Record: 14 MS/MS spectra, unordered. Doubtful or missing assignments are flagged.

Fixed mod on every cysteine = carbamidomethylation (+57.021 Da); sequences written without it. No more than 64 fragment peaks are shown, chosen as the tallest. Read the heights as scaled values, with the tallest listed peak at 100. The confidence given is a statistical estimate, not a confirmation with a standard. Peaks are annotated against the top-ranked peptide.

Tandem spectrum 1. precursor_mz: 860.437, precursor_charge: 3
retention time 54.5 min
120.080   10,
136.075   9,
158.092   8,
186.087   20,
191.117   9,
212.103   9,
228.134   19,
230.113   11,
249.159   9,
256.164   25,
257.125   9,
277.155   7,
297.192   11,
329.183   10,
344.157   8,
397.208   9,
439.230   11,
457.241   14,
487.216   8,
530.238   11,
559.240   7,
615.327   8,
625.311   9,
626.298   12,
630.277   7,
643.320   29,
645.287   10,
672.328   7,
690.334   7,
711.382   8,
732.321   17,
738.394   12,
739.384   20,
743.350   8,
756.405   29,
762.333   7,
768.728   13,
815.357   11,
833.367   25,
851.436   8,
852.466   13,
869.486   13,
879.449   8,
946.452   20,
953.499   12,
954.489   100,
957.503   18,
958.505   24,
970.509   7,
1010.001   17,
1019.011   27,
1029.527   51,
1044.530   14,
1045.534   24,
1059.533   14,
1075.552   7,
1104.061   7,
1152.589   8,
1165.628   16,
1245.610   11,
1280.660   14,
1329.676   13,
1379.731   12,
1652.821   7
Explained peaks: 120.080 [imm. F], 191.117 [a2], 212.103 [int GPG], 256.164 [y2], 397.208 [int PGLE], 672.328 [b7], 738.394 [y13-17^2], 768.728 [y21^3], 851.436 [b17-17^2], 954.489 [y17^2], 1010.001 [y18-18^2], 1019.011 [y18^2], 1029.527 [y9], 1075.552 [y19^2], 1104.061 [y20^2], 1152.589 [y21^2], 1165.628 [y10], 1280.660 [y11], 1379.731 [y12]
Ranking: {"AFGPGLEPTGCIVDK[Label:13C(6)15N(2)]PAEFTIDAR[Label:13C(6)15N(4)]": "90%"}
Theoretical neutral mass: 2578.2856 Da
Protein: Filamin-C (FLNC, Q14315)
Position in protein: 672-695

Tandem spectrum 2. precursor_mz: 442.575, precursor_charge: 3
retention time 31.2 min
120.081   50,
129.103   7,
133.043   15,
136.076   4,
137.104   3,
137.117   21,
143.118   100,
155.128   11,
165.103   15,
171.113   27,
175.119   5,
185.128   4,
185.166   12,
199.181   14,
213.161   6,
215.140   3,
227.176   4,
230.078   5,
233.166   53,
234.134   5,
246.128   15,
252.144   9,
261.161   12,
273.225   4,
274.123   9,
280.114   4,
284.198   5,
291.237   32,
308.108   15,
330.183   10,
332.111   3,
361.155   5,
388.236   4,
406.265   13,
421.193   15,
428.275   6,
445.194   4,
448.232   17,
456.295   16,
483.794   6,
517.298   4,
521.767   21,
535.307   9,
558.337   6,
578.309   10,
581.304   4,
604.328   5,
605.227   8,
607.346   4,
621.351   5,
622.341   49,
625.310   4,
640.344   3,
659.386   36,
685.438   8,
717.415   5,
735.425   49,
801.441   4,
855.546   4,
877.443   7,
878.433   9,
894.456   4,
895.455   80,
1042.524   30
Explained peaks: 120.081 [imm. F], 133.043 [imm. C(cam)], 137.117 [y1-18], 143.118 [a2], 155.128 [y1], 171.113 [b2], 185.166 [int VL-28], 213.161 [int VL], 233.166 [int LF-28], 246.128 [int CL-28], 252.144 [int DK[Label:13C(6)15N(2)]], 261.161 [int LF], 273.225 [y2-18], 274.123 [int CL], 280.114 [int FC-28], 284.198 [b3], 291.237 [y2], 308.108 [int FC], 332.111 [int SED], 361.155 [int CLS], 406.265 [y3], 421.193 [int LFC], 445.194 [int LSED], 448.232 [y7^2], 517.298 [y4-18], 521.767 [y8^2], 535.307 [y4], 578.309 [y9^2], 604.328 [y5-18], 622.341 [y5], 717.415 [y6-18], 735.425 [y6], 877.443 [y7-18], 878.433 [y7-17], 895.455 [y7], 1042.524 [y8]
Ranking: {"AVLFCLSEDK[Label:13C(6)15N(2)]K[Label:13C(6)15N(2)]": "99%"}
Theoretical neutral mass: 1324.7032 Da
Protein: Cofilin-1 (CFL1, P23528)
Position in protein: 35-45

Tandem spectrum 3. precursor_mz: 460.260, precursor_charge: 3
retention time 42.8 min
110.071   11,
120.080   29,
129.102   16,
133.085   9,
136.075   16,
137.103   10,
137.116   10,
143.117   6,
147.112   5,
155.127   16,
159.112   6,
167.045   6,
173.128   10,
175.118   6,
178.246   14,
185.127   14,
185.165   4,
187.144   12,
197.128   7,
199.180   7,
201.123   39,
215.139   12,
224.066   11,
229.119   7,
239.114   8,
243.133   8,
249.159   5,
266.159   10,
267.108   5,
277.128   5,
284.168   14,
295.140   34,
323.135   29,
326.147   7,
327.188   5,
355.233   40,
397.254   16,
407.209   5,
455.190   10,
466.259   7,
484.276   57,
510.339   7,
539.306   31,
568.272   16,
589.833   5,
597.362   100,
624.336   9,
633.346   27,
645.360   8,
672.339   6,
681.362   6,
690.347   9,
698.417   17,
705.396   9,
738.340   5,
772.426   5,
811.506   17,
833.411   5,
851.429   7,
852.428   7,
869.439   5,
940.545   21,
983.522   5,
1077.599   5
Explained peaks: 110.071 [imm. H], 137.116 [y1-18], 155.127 [y1], 173.128 [a2], 187.144 [int LT-28], 197.128 [int LT-18], 201.123 [b2], 215.139 [int LT], 239.114 [int TH], 243.133 [int EL], 266.159 [y2-18], 267.108 [int HE], 284.168 [y2], 326.147 [int STH], 397.254 [y3], 455.190 [int STHE], 510.339 [y4], 539.306 [y9^2], 568.272 [b5], 589.833 [y10^2], 597.362 [y5], 624.336 [y11-18^2], 633.346 [y11^2], 681.362 [b6], 698.417 [y6], 811.506 [y7], 851.429 [b8-18], 852.428 [b8-18+i], 869.439 [b8], 940.545 [y8], 1077.599 [y9]
Ranking: {"LSTHELTSLLEK[Label:13C(6)15N(2)]": "99%"}
Theoretical neutral mass: 1377.7595 Da
Protein: Myosin phosphatase Rho-interacting protein (MPRIP, Q6WCQ1)
Position in protein: 670-681

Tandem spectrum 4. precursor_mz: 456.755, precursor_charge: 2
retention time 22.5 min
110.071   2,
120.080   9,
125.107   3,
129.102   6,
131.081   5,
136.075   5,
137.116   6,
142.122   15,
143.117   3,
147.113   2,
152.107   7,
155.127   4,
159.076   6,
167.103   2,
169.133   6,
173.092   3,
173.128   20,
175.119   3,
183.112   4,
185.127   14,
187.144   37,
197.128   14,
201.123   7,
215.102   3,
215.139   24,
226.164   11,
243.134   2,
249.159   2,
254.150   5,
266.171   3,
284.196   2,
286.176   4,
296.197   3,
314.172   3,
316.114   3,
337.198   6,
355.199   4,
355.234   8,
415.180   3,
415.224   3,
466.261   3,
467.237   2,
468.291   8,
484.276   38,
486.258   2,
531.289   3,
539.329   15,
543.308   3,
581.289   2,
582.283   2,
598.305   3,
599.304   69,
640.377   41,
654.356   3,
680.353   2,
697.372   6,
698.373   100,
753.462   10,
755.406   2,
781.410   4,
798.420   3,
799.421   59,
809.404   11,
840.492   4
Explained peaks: 173.128 [int TV-28], 183.112 [int TV-18], 185.127 [y1], 187.144 [a2], 197.128 [b2-18], 201.123 [int TV], 215.102 [int VD], 215.139 [b2], 284.196 [y2], 296.197 [b3-18], 316.114 [int DEA], 355.234 [y3], 415.180 [int VDEA], 466.261 [y4-18], 484.276 [y4], 581.289 [y5-18], 582.283 [y5-17], 599.304 [y5], 698.373 [y6], 781.410 [y7-18], 799.421 [y7]
Ranking: {"LTVDEAVR[Label:13C(6)15N(4)]": "99%"}
Theoretical neutral mass: 911.4952 Da
Protein: Plectin (PLEC, Q15149)

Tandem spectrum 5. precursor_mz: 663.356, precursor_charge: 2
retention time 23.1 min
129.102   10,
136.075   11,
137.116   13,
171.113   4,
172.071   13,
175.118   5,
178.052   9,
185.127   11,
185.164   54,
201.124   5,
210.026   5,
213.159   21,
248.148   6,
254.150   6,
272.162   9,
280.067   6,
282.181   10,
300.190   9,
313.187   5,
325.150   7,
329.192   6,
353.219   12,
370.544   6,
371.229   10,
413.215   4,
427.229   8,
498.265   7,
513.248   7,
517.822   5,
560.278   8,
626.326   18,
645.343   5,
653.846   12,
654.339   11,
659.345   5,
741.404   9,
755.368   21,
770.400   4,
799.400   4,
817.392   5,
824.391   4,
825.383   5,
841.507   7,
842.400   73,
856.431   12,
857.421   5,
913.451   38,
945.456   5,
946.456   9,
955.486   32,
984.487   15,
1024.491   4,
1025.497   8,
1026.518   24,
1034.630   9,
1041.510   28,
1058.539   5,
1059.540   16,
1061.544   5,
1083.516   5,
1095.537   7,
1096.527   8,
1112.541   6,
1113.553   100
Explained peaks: 185.127 [y1], 185.164 [a2], 201.124 [int IS], 213.159 [b2], 254.150 [int ISA-18], 272.162 [int ISA], 282.181 [b3-18], 300.190 [b3], 313.187 [y2], 353.219 [b4-18], 371.229 [b4], 427.229 [y3], 498.265 [y4], 626.326 [y5], 755.368 [y6], 824.391 [y7-18], 825.383 [y7-17], 842.400 [y7], 955.486 [y8], 1026.518 [y9], 1095.537 [y10-18], 1096.527 [y10-17], 1113.553 [y10]
Ranking: {"VISALSEQANQR[Label:13C(6)15N(4)]": "99%"}
Theoretical neutral mass: 1324.6974 Da
Protein: Kinesin-like protein KIF14 (KIF14, Q15058)
Position in protein: 636-647

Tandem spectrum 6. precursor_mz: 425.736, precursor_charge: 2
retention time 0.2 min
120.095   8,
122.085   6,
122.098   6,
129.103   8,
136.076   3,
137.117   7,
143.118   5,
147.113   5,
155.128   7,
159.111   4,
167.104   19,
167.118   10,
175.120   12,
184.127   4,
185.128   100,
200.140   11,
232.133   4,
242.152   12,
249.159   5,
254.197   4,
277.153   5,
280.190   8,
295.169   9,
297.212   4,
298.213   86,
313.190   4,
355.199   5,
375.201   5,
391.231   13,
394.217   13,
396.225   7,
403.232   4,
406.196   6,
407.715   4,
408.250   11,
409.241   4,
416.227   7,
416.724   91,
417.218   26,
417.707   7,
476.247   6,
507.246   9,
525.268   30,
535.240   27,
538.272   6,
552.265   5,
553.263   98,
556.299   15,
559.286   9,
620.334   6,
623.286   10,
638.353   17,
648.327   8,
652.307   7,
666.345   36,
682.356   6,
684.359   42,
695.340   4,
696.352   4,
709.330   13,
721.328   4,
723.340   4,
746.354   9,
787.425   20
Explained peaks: 167.118 [y1-18], 185.128 [y1], 298.213 [y2], 409.241 [y3-18], 525.268 [a5], 553.263 [b5], 638.353 [a6], 666.345 [b6], 684.359 [y6]
Ranking: {"R[Label:13C(6)15N(4)]EGAEIR[Label:13C(6)15N(4)]": "85%"}
Theoretical neutral mass: 849.4572 Da

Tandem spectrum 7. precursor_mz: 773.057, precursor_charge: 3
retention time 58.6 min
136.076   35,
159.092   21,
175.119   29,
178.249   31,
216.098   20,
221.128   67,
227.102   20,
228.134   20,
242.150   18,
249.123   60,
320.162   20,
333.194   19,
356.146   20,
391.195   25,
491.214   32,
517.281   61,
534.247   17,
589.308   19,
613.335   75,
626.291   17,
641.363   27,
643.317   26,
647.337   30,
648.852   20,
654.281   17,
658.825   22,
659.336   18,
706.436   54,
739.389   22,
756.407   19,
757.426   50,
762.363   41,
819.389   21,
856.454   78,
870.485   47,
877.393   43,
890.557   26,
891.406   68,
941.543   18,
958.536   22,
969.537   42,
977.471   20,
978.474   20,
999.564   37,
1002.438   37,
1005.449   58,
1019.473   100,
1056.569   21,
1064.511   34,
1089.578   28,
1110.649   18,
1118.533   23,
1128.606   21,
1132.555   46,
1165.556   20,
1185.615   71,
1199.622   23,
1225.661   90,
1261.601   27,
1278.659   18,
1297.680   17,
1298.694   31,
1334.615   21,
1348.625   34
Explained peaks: 175.119 [y1], 391.195 [y3], 534.247 [y4], 641.363 [b5], 647.337 [y5], 762.363 [y6], 856.454 [b7], 891.406 [y7], 941.543 [a8], 969.537 [b8], 1002.438 [y8-17], 1019.473 [y8], 1056.569 [b9], 1132.555 [y9], 1185.615 [b10], 1261.601 [y10], 1298.694 [b11], 1348.625 [y11]
Ranking: {"IRELESQISELQEDLE[Methyl]SER": "85%"}
Theoretical neutral mass: 2316.1445 Da
Protein: Myosin-9 (MYH9, P35579)
Position in protein: 1106-1124

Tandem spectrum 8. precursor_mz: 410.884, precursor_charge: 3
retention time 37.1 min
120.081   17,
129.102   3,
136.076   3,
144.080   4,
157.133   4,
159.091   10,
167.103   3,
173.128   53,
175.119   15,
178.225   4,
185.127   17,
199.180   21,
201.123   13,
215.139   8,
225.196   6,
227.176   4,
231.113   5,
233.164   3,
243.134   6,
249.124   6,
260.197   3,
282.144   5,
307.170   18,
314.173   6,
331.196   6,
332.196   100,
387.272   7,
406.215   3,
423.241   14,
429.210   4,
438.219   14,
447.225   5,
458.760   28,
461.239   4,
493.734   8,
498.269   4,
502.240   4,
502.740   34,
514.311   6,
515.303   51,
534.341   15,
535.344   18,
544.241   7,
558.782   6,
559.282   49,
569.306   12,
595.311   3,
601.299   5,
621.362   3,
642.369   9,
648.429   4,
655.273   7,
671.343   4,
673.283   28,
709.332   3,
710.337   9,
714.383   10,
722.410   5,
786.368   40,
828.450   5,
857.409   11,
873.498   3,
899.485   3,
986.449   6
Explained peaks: 120.081 [imm. F], 185.127 [y1], 199.180 [a2], 215.139 [int LE-28], 227.176 [b2], 243.134 [int LE], 282.144 [int DR[Label:13C(6)15N(4)]], 307.170 [y4^2], 332.196 [y2], 429.210 [y3-18], 438.219 [y6^2], 447.225 [y3], 493.734 [y7-18^2], 502.740 [y7^2], 544.241 [int FDR[Label:13C(6)15N(4)]D], 559.282 [y8^2]
Ranking: {"ILEFDR[Label:13C(6)15N(4)]DFR[Label:13C(6)15N(4)]": "99%"}
Theoretical neutral mass: 1229.6308 Da
Protein: Unconventional myosin-Id (MYO1D, O94832)
Position in protein: 496-504

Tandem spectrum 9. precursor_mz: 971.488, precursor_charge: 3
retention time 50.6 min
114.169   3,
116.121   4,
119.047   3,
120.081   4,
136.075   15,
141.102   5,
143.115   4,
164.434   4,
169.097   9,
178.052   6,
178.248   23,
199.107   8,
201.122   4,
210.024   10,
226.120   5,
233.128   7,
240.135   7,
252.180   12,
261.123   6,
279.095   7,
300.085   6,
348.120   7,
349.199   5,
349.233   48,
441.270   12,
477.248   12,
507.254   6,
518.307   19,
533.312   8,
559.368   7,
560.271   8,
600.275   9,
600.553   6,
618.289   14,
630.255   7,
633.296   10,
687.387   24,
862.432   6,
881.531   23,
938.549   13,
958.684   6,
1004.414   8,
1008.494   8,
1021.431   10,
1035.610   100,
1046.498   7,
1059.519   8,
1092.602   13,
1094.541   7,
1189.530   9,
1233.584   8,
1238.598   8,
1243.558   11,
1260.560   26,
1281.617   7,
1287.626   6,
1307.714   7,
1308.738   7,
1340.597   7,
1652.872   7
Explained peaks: 120.081 [imm. F], 136.075 [imm. Y], 141.102 [int PA-28], 169.097 [int PA], 199.107 [int PT], 226.120 [int PQ], 233.128 [int PY-28], 240.135 [int PAA], 252.180 [y2], 261.123 [int PY], 349.233 [y3], 441.270 [y8^2], 477.248 [int PGPPQ], 518.307 [y10^2], 559.368 [y5], 618.289 [int PTFGSQ], 630.255 [b6-17], 881.531 [y8], 938.549 [y9], 1004.414 [b10-17], 1021.431 [b10], 1035.610 [y10], 1189.530 [b12], 1243.558 [b13-17], 1260.560 [b13], 1307.714 [y13], 1340.597 [b14-17], 1652.872 [y16]
Ranking: {"GPQSNYGGPYPAAPTFGSQPGPPQPLPPK[Label:13C(6)15N(2)]": "90%"}
Theoretical neutral mass: 2911.4384 Da
Protein: Protein transport protein Sec24C (SEC24C, P53992)
Position in protein: 291-319

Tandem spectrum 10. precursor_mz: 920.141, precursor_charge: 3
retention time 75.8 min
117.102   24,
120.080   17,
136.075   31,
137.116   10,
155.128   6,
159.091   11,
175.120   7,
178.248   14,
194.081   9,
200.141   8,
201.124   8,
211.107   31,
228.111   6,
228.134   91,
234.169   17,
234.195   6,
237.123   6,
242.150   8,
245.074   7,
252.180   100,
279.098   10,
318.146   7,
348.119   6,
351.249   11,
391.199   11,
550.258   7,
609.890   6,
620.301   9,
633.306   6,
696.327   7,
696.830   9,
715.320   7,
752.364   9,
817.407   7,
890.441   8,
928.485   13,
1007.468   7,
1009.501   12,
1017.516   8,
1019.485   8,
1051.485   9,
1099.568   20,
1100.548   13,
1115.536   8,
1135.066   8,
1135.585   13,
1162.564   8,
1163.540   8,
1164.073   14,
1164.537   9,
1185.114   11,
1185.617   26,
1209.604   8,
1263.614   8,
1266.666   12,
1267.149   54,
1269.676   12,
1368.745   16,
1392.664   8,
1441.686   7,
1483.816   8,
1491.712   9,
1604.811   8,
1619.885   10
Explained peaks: 136.075 [imm. Y], 137.116 [y1-18], 155.128 [y1], 200.141 [a2], 211.107 [b2-17], 228.134 [b2], 234.169 [y2-18], 252.180 [y2], 351.249 [y3], 391.199 [b3], 928.485 [y8], 1269.676 [y11], 1368.745 [y12]
Ranking: {"VQYTAYEEGVHLVEVLYDEVAVPK[Label:13C(6)15N(2)]": "90%"}
Theoretical neutral mass: 2757.3993 Da
Protein: Filamin-C (FLNC, Q14315)
Position in protein: 1314-1337

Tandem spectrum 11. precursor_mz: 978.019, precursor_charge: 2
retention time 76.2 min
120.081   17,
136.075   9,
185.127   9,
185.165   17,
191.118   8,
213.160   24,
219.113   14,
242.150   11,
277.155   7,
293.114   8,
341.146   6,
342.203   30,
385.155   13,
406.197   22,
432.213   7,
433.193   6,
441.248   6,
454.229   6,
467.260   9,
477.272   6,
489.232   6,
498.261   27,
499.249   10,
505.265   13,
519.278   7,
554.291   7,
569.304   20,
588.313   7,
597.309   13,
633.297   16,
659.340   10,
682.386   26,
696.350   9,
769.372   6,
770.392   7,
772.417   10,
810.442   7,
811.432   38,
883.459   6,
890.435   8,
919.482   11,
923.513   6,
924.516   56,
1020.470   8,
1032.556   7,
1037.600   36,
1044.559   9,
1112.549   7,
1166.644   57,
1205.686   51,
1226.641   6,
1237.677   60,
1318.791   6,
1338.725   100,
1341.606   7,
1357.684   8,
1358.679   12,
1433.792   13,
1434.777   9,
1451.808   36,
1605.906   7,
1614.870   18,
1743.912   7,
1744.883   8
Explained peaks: 120.081 [imm. F], 191.118 [a2], 219.113 [b2], 433.193 [b4-18], 1205.686 [y10], 1318.791 [y11], 1433.792 [y12], 1605.906 [y14]
Ranking: {"AFMTADLPNELIELLEK[Label:13C(6)15N(2)]": "55%"}

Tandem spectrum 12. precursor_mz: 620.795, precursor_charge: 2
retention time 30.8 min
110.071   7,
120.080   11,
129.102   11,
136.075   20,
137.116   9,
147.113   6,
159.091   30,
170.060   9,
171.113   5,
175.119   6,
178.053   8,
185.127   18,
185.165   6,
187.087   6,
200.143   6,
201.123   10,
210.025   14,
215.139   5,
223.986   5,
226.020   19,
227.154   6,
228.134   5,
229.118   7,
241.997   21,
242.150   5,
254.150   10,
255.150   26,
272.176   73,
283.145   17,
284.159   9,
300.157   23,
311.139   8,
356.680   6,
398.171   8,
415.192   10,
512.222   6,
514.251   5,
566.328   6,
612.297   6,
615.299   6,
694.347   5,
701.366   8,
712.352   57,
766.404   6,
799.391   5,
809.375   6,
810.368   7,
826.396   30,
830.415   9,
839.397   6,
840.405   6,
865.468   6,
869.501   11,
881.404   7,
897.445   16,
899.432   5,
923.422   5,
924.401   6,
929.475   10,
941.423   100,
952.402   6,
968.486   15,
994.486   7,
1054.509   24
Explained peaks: 159.091 [imm. W], 185.127 [y1], 201.123 [int TV], 229.118 [int ID], 272.176 [a2], 300.157 [y2], 356.680 [y6^2], 415.192 [b3], 512.222 [b4-17], 514.251 [y4], 615.299 [y5], 694.347 [y6-18], 712.352 [y6], 809.375 [b7-17], 923.422 [b8-18], 924.401 [b8-17], 941.423 [b8], 1054.509 [y9]
Ranking: {"WIDNPTVDDR[Label:13C(6)15N(4)]": "99%"}
Theoretical neutral mass: 1239.5759 Da
Protein: Vinculin (VCL, P18206)
Position in protein: 503-512

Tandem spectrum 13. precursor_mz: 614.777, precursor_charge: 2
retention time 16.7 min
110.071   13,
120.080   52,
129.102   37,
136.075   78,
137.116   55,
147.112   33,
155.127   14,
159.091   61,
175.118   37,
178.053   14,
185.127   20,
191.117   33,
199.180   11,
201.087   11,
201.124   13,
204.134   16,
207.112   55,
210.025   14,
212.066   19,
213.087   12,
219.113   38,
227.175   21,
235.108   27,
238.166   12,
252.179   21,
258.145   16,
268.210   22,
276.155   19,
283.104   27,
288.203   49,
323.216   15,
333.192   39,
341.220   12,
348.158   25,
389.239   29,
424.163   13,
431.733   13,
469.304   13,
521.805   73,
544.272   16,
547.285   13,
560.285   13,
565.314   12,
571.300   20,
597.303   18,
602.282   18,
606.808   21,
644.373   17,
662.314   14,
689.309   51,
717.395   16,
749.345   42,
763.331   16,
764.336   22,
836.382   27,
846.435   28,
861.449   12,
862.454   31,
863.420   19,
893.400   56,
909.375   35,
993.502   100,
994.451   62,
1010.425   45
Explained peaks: 120.080 [imm. F], 136.075 [imm. Y], 185.127 [y1], 207.112 [a2], 235.108 [b2], 602.282 [y5], 689.309 [y6], 836.382 [y7], 893.400 [y8], 994.451 [y9]
Ranking: {"AYTGFSSNSER[Label:13C(6)15N(4)]": "99%"}
Theoretical neutral mass: 1227.5395 Da
Protein: Protein phosphatase 1G (PPM1G, O15355)
Position in protein: 210-220

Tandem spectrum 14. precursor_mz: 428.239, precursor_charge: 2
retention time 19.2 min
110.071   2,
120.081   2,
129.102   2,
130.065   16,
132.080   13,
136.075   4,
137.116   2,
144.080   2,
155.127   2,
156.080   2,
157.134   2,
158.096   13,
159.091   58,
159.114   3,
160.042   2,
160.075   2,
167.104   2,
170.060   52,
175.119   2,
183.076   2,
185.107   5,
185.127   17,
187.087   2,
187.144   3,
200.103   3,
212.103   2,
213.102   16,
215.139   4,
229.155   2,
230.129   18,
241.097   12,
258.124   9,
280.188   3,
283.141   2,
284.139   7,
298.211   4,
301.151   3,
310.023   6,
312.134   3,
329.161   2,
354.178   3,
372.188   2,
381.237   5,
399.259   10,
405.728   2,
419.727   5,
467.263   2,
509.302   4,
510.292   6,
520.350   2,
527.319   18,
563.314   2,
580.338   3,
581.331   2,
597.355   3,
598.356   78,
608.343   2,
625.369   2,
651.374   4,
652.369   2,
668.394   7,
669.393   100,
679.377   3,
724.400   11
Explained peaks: 159.091 [imm. W], 185.127 [y1], 187.144 [int TI-28], 200.103 [int AQ], 215.139 [int TI], 230.129 [a2], 258.124 [b2], 283.141 [int AQT-18], 298.211 [y2], 301.151 [int AQT], 329.161 [b3], 372.188 [int AAQT], 399.259 [y3], 419.727 [precursor-17^2], 509.302 [y4-18], 510.292 [y4-17], 527.319 [y4], 581.331 [y5-17], 598.356 [y5], 652.369 [y6-17], 669.393 [y6]
Ranking: {"WAAQTIR[Label:13C(6)15N(4)]": "99%"}
Theoretical neutral mass: 854.4638 Da
Protein: Unconventional myosin-Ic (MYO1C, O00159)
Position in protein: 782-788

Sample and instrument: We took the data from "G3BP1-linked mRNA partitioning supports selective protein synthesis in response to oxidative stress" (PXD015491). The sample material stems from Homo sapiens. The study asks how the stress granule nucleator G3BP1 partitions mRNAs and proteins under arsenite-induced oxidative stress in prostate cancer PC-3 cells. For proteomics, APEX proximity labelling compared heavy SILAC cells expressing APEX-G3BP1 with light SILAC cells expressing empty APEX vector, with or without arsenite. Biotinylated proteins were pulled down with streptavidin and the light and heavy samples were mixed per run. Sample conditions: strain: PC-3; material: cells; extract: streptavidin pull-down of APEX-biotinylated proteins; silac mix: light empty-vector APEX control and heavy APEX-G3BP1. Enzyme: trypsin. Instrument and fragmentation method: Orbitrap Fusion Lumos, HCD.